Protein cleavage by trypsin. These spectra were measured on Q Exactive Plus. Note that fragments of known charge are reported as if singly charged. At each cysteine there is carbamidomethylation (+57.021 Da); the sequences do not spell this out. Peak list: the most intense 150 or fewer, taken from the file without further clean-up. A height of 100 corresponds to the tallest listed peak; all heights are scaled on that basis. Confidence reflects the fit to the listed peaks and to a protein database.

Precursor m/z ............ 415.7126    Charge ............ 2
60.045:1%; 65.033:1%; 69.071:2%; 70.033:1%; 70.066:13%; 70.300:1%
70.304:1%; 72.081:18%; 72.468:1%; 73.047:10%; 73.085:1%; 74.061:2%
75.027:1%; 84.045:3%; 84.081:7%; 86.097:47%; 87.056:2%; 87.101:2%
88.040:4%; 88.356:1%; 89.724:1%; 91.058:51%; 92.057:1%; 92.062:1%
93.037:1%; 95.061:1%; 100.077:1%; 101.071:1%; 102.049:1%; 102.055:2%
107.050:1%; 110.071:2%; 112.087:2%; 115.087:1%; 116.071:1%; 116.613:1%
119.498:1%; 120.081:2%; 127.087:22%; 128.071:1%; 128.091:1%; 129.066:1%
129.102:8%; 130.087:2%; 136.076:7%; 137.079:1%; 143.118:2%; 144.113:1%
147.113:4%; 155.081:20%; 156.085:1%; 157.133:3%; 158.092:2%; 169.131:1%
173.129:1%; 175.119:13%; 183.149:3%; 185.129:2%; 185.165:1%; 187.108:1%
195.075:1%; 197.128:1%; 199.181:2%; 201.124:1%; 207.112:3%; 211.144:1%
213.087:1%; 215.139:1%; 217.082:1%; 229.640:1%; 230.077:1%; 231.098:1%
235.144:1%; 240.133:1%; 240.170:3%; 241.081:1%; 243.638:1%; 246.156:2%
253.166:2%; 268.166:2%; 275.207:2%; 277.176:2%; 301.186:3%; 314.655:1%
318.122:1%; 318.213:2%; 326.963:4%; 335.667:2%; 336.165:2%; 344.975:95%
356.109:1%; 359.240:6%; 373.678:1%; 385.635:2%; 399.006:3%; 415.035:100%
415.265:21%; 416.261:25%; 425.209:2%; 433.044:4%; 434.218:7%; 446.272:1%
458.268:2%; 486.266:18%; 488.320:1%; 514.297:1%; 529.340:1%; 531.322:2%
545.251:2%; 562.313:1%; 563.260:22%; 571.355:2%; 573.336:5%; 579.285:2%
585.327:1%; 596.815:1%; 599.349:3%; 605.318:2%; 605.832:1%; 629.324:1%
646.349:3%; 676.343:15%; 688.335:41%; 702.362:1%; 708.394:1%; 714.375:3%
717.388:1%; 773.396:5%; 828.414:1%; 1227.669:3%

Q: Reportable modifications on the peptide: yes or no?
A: No modification to report.

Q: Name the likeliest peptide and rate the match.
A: GPIEVCR (very strong, 98%)

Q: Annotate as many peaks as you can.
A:
70.066 → immonium P
72.081 → immonium V
73.085 → immonium V+i
84.045 → immonium E-H2O
86.097 → immonium L/I
87.101 → immonium L/I+i
102.055 → immonium E
112.087 → immonium R-NH3
127.087 → a(2)
128.091 → a(2)+i
155.081 → b(2)
156.085 → b(2)+i
158.092 → y(1)-NH3
175.119 → y(1)
240.170 → a(3)
268.166 → b(3)
318.122 → y(2)-NH3
434.218 → y(3)
545.251 → y(4)-H2O
563.260 → y(4)
676.343 → y(5)
773.396 → y(6)

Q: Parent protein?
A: Probable chorismate pyruvate-lyase (ubiC, Q9HTK1), residues 124 to 130.

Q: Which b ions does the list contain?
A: b2 and b3.

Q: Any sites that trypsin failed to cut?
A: Count: 0.

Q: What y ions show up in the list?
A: y1, y3, y4, y5 and y6.